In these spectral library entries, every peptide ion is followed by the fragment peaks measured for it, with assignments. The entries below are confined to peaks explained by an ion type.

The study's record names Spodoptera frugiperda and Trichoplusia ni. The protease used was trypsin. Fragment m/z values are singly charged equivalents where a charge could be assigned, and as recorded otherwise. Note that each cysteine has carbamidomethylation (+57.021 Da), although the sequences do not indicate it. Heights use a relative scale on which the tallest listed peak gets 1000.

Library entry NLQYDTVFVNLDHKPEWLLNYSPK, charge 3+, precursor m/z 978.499
  110.072:95 imm H
  120.081:97 imm F
  129.102:147 y1-H2O
  130.086:48 y1-NH3
  136.076:160 imm Y
  147.113:117 y1
  173.129:37 internal TV-CO
  183.113:201 internal TV-H2O
  200.139:1000 a2
  201.123:54 internal TV
  211.107:38 b2-NH3
  217.081:37 internal DT
  219.149:40 internal VF-CO
  226.154:90 y2-H2O
  228.134:332 b2
  242.150:158 internal LQ
  244.166:340 y2
  247.144:46 internal VF
  264.134:86 internal QY-CO
  266.161:121 internal HK
  292.129:86 internal QY
  331.198:181 y3
  339.165:95 b3-NH3
  341.218:53 internal LLN
  356.193:371 b3
  362.134:45 internal YDT-H2O
  380.145:59 internal YDT
  407.154:36 internal QYD
  463.221:40 internal DTVF
  494.264:74 y4
  519.253:34 b4
  526.267:40 internal PEWL
  608.307:165 y5
  721.390:56 y6
  1020.548:65 y8
  1150.618:36 y19^2
  1246.646:585 y10
  1289.667:54 y21^2
  1345.172:49 y22-NH3^2
  1374.745:122 y11
  1511.803:233 y12
  1626.840:58 y13
  1853.959:127 y15
  1953.024:87 y16
  2100.099:159 y17
  2199.169:68 y18
  2397.230:54 y20-H2O
  2415.238:108 y20
  2560.294:76 y21-H2O
How sure: 0.99

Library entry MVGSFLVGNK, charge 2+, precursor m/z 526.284
  120.081:297 imm F
  129.102:216 y1-H2O
  130.086:54 y1-NH3
  147.113:96 y1
  157.097:35 internal VG
  185.165:15 internal LV-CO
  203.121:1000 a2
  207.113:11 internal SF-CO
  213.160:17 internal LV
  231.116:118 b2
  235.108:19 internal SF
  244.129:38 y2-NH3
  261.157:116 y2
  274.119:165 internal GSF-H2O
  288.138:25 b3
  292.130:119 internal GSF
  301.152:25 y3-NH3
  318.177:277 y3
  348.195:18 internal SFL
  400.219:19 y4-NH3
  405.214:129 internal GSFL
  417.246:183 y4
  530.330:61 y5
  677.402:37 y6
  764.428:29 y7
  803.443:15 y8-H2O
  821.451:266 y8
  920.522:53 y9
How sure: 0.99

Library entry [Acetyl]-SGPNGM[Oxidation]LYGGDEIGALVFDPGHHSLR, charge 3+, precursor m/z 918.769
  110.074:21 imm H
  120.084:37 imm F
  242.150:34 internal IGA
  269.124:43 internal GPN
  288.203:21 y2
  300.156:44 internal EIG
  359.121:27 internal GGDE
  375.236:50 y3
  380.157:18 b4-H2O
  415.182:83 internal GDEI
  437.178:32 b5-H2O
  438.168:38 b5-NH3
  455.190:102 b5
  512.296:72 y4
  584.213:27 b6-H2O
  585.200:25 b6-NH3
  602.224:29 b6
  629.316:17 internal PGHHSL
  649.357:53 y5
  697.291:19 b7-H2O
  706.383:21 y6
  785.417:40 y7-H2O
  786.401:33 y7-NH3
  803.427:1000 y7
  1065.524:161 y9
  1164.592:104 y10
  1277.679:49 y11
  1348.724:19 y12
  1405.734:87 y13
  1876.926:43 y18
  2039.992:34 y19
  2153.065:25 y20
How sure: 0.99

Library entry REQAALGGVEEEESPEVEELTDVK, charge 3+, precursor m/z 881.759
  129.102:162 y1-H2O
  130.086:116 y1-NH3
  147.113:221 y1
  157.097:75 internal GV
  185.092:53 internal SP
  187.108:90 internal DV-CO
  199.071:63 internal ES-H2O
  199.108:104 internal PE-CO
  201.124:74 internal VE-CO
  214.118:47 internal GGV
  215.103:61 internal DV
  215.139:31 internal LT
  217.082:61 internal ES
  227.103:271 internal PE
  228.134:44 internal LGG
  229.118:83 internal VE
  231.098:73 internal EE-CO
  241.082:336 internal EE-H2O
  246.181:245 y2
  259.093:408 internal EE
  296.125:30 internal ESP-H2O
  314.134:56 internal ESP
  326.171:162 internal PEV
  328.116:58 internal EES-H2O
  343.162:45 internal GGVE
  346.124:37 internal EES
  358.160:52 internal VEE
  361.209:106 y3
  370.124:124 internal EEE-H2O
  388.135:105 internal EEE
  414.210:46 b3
  455.214:99 internal PEVE
  457.252:32 a4
  462.257:155 y4
  485.246:62 b4
  528.289:49 a5
  556.284:265 b5
  575.341:140 y5
  584.258:128 internal PEVEE
  641.373:105 a6
  669.371:438 b6
  704.384:132 y6
  726.389:235 b7
  783.411:694 b8
  815.418:55 y7-H2O
  833.425:261 y7
  932.495:254 y8
  983.527:114 a10
  1011.519:505 b10
  1061.533:127 y9
  1112.571:76 a11
  1140.572:357 b11
  1140.582:58 y10-H2O
  1158.591:1000 y10
  1227.609:34 y11-H2O
  1245.622:322 y11
  1269.612:192 b12
  1374.663:127 y12
  1398.654:175 b13
  1457.681:40 a14
  1467.669:47 b14-H2O
  1485.695:188 b14
  1503.719:44 y13
How sure: 0.99

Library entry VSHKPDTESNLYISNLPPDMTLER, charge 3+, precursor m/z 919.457
  110.072:46 imm H
  136.076:98 imm Y
  175.119:65 y1
  200.139:30 internal NL-CO
  201.124:13 internal IS
  202.082:59 internal SN
  213.087:18 internal PD
  225.099:12 internal SH
  228.134:21 internal NL
  249.160:39 internal LY-CO
  266.161:40 internal HK
  277.155:36 internal LY
  297.157:10 internal SNL-H2O
  306.156:33 b3-H2O
  310.139:13 internal PPD
  315.167:51 internal SNL
  324.167:45 b3
  353.192:14 internal SHK
  443.180:10 internal PDTE
  452.263:45 b4
  478.231:16 internal SNLY
  518.297:14 y4
  595.794:20 b11-H2O^2
  649.334:144 y5
  677.326:12 b12-H2O^2
  764.362:53 y6
  843.404:14 b15^2
  861.413:173 y7
  894.433:26 b8
  940.451:13 y8-H2O
  941.444:44 y8-NH3
  958.466:1000 y8
  1071.551:60 y9
  1077.491:49 b10-H2O
  1095.508:124 b10
  1168.566:11 y10-NH3
  1180.601:65 a11
  1185.590:60 y10
  1190.571:13 b11-H2O
  1191.568:40 b11-NH3
  1208.592:238 b11
  1255.603:15 y11-NH3
  1256.598:15 y11-NH3 13C
  1272.623:134 y11
  1343.663:36 a12
  1354.640:41 b12-NH3
  1368.684:13 y12-NH3
  1371.654:167 b12
  1385.713:39 y12
  1484.738:34 b13
  1548.781:11 y13
  1553.753:21 b14-H2O
  1571.759:19 b14
How sure: 0.99

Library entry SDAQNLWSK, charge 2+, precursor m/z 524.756
  129.102:367 y1-H2O
  130.087:257 y1-NH3
  147.113:405 y1
  159.077:156 internal DA-CO
  159.092:435 imm W
  175.072:638 a2
  185.056:31 b2-H2O
  187.072:71 internal DA
  200.103:285 internal AQ
  200.140:156 internal NL-CO
  203.066:1000 b2
  216.134:143 y2-H2O
  228.134:168 internal NL
  234.145:719 y2
  243.110:117 internal QN
  256.092:125 b3-H2O
  274.100:146 b3
  300.170:41 internal LW
  314.146:195 internal AQN
  356.193:135 internal QNL
  402.215:36 y3-H2O
  403.198:41 y3-NH3
  414.216:118 internal NLW
  420.225:685 y3
  427.231:117 internal AQNL
  499.177:39 b5-NH3
  501.247:35 internal NLWS
  533.308:190 y4
  630.325:90 y5-NH3
  647.352:411 y5
  757.401:86 y6-H2O
  758.384:308 y6-NH3
  775.408:167 y6
  829.424:92 y7-NH3
  846.446:286 y7
  961.469:41 y8
How sure: 0.99